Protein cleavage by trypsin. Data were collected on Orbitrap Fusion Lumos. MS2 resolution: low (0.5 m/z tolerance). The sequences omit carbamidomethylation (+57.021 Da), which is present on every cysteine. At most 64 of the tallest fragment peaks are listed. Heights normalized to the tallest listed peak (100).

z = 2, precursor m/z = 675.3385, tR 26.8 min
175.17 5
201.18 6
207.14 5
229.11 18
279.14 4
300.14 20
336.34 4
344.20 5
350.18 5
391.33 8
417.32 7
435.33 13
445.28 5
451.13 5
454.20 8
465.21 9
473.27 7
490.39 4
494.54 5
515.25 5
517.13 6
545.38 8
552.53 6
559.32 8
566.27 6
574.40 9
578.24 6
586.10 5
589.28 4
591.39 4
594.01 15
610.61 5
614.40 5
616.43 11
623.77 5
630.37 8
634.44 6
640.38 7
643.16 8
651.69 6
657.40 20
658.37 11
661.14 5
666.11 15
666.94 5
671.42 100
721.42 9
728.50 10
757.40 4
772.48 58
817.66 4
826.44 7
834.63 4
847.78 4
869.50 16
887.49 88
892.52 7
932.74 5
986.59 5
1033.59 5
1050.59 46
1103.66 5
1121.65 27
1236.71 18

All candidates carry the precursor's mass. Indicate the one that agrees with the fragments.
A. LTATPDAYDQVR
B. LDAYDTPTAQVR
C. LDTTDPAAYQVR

Answer: B
Matched b and y ions: 3 for A, 13 for B and 5 for C.

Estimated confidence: very high
Peaks accounted for: {"y1": 175.17, "a2": 201.18, "b2": 229.11, "b3": 300.14, "y6++": 336.34, "a4 or y8-H2O++": 435.33, "b4-H2O": 445.28, "y4": 473.27, "y5": 574.40, "b5": 578.24, "y6": 671.42, "y7": 772.48, "y8-H2O": 869.50, "y8": 887.49, "y9-NH3": 1033.59, "y9": 1050.59, "y10-H2O": 1103.66, "y10": 1121.65, "y11": 1236.71}